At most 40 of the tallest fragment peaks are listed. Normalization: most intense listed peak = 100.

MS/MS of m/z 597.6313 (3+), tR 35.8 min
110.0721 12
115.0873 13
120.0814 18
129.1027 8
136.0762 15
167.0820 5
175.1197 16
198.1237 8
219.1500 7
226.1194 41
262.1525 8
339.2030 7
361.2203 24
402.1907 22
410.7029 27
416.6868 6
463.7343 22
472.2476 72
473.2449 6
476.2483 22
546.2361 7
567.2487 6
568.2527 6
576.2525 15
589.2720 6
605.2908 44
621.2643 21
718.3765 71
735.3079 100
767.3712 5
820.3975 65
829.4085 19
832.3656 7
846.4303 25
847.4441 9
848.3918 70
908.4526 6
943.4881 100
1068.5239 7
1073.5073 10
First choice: GYREDNIPQLEDVSR 99%
Modified residues: none | Formula: C75H119N23O28 | Theoretical neutral mass: 1789.8595 Da | Precursor mass error: +7.0 ppm | Explained intensity: 79% | Cleavages seen: 10 of 14 | Observed mass: 1789.872 Da
Marked peaks: 136.0762 is immonium Y, 175.1197 is y1+, 198.1237 is internal PQ-CO, 226.1194 is internal PQ, 262.1525 is y2+, 339.2030 is internal IPQ, 361.2203 is y3+, 463.7343 is y8-NH3++, 472.2476 is y8++, 476.2483 is y4+, 605.2908 is y5+, 621.2643 is b5+, 718.3765 is y6+, 735.3079 is b6+, 820.3975 is a7+, 829.4085 is y7-NH3+, 846.4303 is y7+, 848.3918 is b7+, 943.4881 is y8+, 1073.5073 is b9+

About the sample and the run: This one is from Homo sapiens. Which fragmentation method? HCD.